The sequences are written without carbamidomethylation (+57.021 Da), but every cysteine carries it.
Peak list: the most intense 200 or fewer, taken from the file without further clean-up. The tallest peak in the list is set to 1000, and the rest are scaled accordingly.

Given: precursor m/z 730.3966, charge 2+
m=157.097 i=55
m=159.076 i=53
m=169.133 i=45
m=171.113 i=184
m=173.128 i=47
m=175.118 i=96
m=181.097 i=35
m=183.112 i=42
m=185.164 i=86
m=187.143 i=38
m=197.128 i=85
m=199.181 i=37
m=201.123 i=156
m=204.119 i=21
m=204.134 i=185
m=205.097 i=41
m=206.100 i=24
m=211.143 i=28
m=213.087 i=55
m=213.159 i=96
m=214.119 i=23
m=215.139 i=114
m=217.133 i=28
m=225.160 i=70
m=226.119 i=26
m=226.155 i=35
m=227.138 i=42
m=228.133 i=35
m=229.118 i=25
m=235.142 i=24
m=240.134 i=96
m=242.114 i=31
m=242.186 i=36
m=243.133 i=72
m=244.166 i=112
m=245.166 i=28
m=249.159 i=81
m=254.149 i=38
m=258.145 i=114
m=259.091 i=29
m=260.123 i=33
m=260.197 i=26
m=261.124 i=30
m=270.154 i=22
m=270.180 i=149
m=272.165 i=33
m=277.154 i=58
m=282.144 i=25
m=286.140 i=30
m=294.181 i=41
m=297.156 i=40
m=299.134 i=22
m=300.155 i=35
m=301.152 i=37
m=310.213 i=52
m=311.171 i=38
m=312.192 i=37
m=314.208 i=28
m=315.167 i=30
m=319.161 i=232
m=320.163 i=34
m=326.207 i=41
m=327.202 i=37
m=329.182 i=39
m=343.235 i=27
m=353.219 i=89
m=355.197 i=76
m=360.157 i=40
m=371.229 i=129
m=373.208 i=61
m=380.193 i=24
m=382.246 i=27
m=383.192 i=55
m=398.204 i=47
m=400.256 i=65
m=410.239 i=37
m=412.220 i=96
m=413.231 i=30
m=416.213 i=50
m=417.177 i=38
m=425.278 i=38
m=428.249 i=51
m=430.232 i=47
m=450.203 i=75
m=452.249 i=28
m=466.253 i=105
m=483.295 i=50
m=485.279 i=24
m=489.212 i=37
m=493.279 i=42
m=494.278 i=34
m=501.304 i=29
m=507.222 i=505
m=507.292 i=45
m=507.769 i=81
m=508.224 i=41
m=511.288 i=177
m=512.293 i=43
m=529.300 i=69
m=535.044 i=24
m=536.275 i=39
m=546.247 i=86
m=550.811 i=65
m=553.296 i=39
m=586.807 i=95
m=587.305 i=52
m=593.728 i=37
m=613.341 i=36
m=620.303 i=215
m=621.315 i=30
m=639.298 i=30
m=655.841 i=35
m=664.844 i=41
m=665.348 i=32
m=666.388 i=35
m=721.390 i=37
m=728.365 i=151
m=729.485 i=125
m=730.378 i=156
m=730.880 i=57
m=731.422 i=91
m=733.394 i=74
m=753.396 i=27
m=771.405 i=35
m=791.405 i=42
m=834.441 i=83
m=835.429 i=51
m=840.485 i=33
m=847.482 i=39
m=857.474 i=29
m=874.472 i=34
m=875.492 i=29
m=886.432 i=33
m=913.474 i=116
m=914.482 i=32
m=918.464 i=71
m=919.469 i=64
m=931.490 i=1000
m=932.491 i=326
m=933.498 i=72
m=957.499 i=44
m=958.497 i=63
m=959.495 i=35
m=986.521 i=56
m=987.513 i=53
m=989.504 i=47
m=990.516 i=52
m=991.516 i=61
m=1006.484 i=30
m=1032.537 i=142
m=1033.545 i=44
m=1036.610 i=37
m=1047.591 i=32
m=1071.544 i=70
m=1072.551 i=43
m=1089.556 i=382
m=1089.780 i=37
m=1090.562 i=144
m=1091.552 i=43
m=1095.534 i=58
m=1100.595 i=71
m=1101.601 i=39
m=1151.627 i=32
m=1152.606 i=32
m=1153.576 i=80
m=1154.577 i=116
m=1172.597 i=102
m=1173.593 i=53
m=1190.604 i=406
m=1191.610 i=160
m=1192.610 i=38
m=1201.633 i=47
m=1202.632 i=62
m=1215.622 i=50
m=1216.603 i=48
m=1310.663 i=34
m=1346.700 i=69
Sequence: LGVTGTPTLIGMN(deam)GK - 0.99
PTMs: deamidation on N13
Error: +2.3 ppm
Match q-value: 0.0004
Organism: Aquifex aeolicus
Observed mass: 1458.779 Da
Residues whose order the peaks leave open: G14-K15
Assigned peaks: 157.097 [int. GV] | 159.076 [int. TG] | 171.113 [b2] | 173.128 [int. VT-CO] | 183.112 [int. VT-H2O] | 187.143 [int. TL-CO] | 197.128 [int. TL-H2O] | 201.123 [int. VT] | 204.134 [y2] | 215.139 [int. TL] | 240.134 [int. GVT-H2O] | 242.114 [int. TGT-H2O] | 242.186 [a3] | 258.145 [int. GVT] | 260.123 [int. TGT] | 270.180 [b3] | 282.144 [int. TPT-H2O] | 294.181 [int. PTL-H2O] | 300.155 [int. TPT] | 301.152 [y3-H2O] | 312.192 [int. PTL] | 315.167 [int. GVTG] | 319.161 [y3] | 320.163 [y3 13C] | 343.235 [a4] | 353.219 [b4-H2O] | 371.229 [b4] | 400.256 [a5] | 410.239 [b5-H2O] | 417.177 [int. IGMN(deam)] | 425.278 [int. PTLI] | 428.249 [b5] | 450.203 [y4] | 466.253 [y9²⁺] | 501.304 [a6] | 507.222 [y5] | 507.769 [y10-H2O²⁺] | 508.224 [y5 13C] | 511.288 [b6-H2O] | 512.293 [b6-H2O 13C] | 529.300 [b6] | 536.275 [y11-H2O²⁺] | 586.807 [y12-H2O²⁺] | 587.305 [y12-H2O²⁺ 13C] | 613.341 [int. PTLIGM] | 620.303 [y6] | 664.844 [y14-H2O²⁺] | 665.348 [y14-H2O²⁺ 13C] | 721.390 [prec-H2O²⁺] | 733.394 [y7] | 834.441 [y8] | 840.485 [b9] | 913.474 [y9-H2O] | 914.482 [y9-H2O 13C] | 931.490 [y9] | 932.491 [y9 13C] | 933.498 [y9 13C2] | 1032.537 [y10] | 1033.545 [y10 13C] | 1071.544 [y11-H2O] | 1072.551 [y11-H2O 13C] | 1089.556 [y11] | 1090.562 [y11 13C] | 1172.597 [y12-H2O] | 1173.593 [y12-H2O 13C] | 1190.604 [y12] | 1191.610 [y12 13C] | 1192.610 [y12 13C2] | 1346.700 [y14]

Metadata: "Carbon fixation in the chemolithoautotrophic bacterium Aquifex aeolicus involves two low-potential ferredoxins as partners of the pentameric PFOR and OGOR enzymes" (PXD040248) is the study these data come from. This one is from Aquifex aeolicus. Recorded for this sample: strain: VF5; material: cells; medium: SME mineral medium with thiosulfate under H2/CO2; time: late exponential phase; extract: total protein extract (5% SDS), S-Trap digestion. Protein digestion was performed with trypsin. MS/MS on Q Exactive, fragmentation by HCD.